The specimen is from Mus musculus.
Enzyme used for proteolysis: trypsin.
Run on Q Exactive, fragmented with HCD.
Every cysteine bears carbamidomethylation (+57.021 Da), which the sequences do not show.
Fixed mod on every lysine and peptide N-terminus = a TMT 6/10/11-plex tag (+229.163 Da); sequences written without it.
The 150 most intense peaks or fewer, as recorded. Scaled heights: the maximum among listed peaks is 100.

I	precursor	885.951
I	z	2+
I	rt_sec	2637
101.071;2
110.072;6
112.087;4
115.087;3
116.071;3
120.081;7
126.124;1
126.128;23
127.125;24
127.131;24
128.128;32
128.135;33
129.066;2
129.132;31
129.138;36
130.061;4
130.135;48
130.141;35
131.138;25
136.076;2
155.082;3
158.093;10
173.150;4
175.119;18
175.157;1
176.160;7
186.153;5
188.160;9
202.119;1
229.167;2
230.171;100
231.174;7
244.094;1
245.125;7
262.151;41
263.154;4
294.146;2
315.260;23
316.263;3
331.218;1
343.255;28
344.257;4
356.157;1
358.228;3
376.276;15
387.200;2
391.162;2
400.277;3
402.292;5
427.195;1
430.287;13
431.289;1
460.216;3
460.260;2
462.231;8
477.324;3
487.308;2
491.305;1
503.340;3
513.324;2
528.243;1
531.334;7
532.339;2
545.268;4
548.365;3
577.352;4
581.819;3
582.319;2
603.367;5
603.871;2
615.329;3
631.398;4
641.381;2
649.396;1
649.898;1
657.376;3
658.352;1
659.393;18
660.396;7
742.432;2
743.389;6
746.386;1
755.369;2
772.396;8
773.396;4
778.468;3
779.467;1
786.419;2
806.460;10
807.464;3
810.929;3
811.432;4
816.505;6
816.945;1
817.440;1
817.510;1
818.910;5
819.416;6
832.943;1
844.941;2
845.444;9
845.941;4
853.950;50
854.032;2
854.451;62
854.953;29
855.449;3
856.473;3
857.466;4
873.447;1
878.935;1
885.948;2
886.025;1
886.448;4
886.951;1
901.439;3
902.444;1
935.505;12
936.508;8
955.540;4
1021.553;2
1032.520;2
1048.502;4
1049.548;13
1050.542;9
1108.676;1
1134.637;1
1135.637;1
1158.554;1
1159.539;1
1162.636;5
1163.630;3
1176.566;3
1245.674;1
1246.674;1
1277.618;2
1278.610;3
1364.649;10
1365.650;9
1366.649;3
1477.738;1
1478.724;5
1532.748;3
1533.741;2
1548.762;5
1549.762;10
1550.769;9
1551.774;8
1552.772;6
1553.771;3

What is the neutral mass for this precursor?
1769.887 Da, obtained as 2 × (m/z − 1.00728).

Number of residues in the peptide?
The peptide has 13 residues.

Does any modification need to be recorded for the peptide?
Yes, the peptide bears oxidation on M9.

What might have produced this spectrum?
LSTQFENLM(+15.99)AESR
Est. probability: 99%

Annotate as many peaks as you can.
175.119 y(1)+ +R; 262.151 y(2)+ +S; 462.231 y(4)+ +AE; 343.255 b(1)+ +L; 430.287 b(2)+ +S; 531.334 b(3)+ +T; 659.393 b(4)+ +Q; 806.460 b(5)+ +F; 935.505 b(6)+ +E; 1049.548 b(7)+ +N; 1162.636 b(8)+ +L; 158.093 y(1)-NH3+; 245.125 y(2)-NH3+; 545.268 y(5)-CH4SO+; 658.352 y(6)-CH4SO+; 772.396 y(7)-CH4SO+; 901.439 y(8)-CH4SO+; 1048.502 y(9)-CH4SO+; 1176.566 y(10)-CH4SO+; 1277.618 y(11)-CH4SO+; 1364.649 y(12)-CH4SO+; 513.324 b(3)-H2O+; 641.381 b(4)-H2O+; 1032.520 b(7)-NH3+; 1245.674 b(9)-CH4SO+; 315.260 a(1)+; 402.292 a(2)+; 503.340 a(3)+; 631.398 a(4)+; 778.468 a(5)+; 1021.553 a(7)+; 1134.637 a(8)+; 853.950 p-CH4SO++; 885.948 p++; 391.162 int(FEN); 101.071 Imm-Q; 112.087 Imm-R-NH3; 120.081 Imm-F; 230.171 cleaved tag; 126.124 tag reporter; 126.128 tag reporter; 127.125 tag reporter; 127.131 tag reporter; 128.128 tag reporter; 128.135 tag reporter; 129.132 tag reporter; 129.138 tag reporter; 130.135 tag reporter; 130.141 tag reporter; 131.138 tag reporter; 231.174 cleaved tag iso1; 263.154 y(2)+ iso1; 316.263 a(1)+ iso1; 344.257 b(1)+ iso1; 431.289 b(2)+ iso1; 532.339 b(3)+ iso1; 660.396 b(4)+ iso1; 773.396 y(7)-CH4SO+ iso1; 779.467 a(5)+ iso1; 807.464 b(5)+ iso1; 854.451 p-CH4SO++ iso1; 854.953 p-CH4SO++ iso2; 855.449 p-CH4SO++ iso3; 902.444 y(8)-CH4SO+ iso1; 936.508 b(6)+ iso1; 1135.637 a(8)+ iso1; 1163.630 b(8)+ iso1; 1246.674 b(9)-CH4SO+ iso1; 1365.650 y(12)-CH4SO+ iso1; 1366.649 y(12)-CH4SO+ iso2

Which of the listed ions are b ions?
b1, b2, b3, b4, b5, b6, b7 and b8.

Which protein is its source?
Syncoilin (Sync, Q9EPM5), residues 313 to 325.

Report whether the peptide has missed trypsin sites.
It has none.

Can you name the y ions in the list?
y1, y2 and y4.